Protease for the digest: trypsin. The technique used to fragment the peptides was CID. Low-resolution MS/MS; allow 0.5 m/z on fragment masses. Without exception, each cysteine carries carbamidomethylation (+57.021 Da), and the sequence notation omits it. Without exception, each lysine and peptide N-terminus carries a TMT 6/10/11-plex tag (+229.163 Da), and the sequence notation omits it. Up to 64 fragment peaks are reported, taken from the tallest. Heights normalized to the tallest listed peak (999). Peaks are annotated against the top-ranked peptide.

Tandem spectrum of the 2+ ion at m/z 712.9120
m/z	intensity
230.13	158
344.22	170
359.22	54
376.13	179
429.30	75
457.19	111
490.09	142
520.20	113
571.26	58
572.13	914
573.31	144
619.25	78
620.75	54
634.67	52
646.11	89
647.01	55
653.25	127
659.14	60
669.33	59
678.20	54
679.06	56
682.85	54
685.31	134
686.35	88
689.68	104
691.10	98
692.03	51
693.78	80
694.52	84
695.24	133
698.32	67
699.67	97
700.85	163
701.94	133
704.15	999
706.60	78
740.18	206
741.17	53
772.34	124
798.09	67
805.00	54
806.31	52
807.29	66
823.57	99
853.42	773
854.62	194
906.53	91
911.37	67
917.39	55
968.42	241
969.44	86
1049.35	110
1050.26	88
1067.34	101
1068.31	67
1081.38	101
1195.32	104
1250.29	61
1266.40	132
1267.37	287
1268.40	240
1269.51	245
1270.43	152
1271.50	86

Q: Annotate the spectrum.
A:
376.13 → y1 +K
490.09 → y2 +N
653.25 → y3 +Y
740.18 → y4 +S
853.42 → y5 +L
968.42 → y6 +D
1081.38 → y7 +L
344.22 → b1 +N
457.19 → b2 +L
572.13 → b3 +D
685.31 → b4 +L
772.34 → b5 +S
1049.35 → b7 +YN
359.22 → y1-NH3
917.39 → b6-H2O
429.30 → a2
704.15 → prec-H2O²⁺
573.31 → b3 isotope
741.17 → y4 isotope
969.44 → y6 isotope
1050.26 → b7 isotope

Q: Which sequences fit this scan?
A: NLDLSYNK (99%)

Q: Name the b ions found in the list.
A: b1, b2, b3, b4, b5 and b7.

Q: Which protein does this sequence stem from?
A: Leucine-rich repeat transmembrane neuronal protein 4 (LRRTM4, Q86VH4, Homo sapiens), residues 137 to 144 (other genes whose proteins hold it: 1).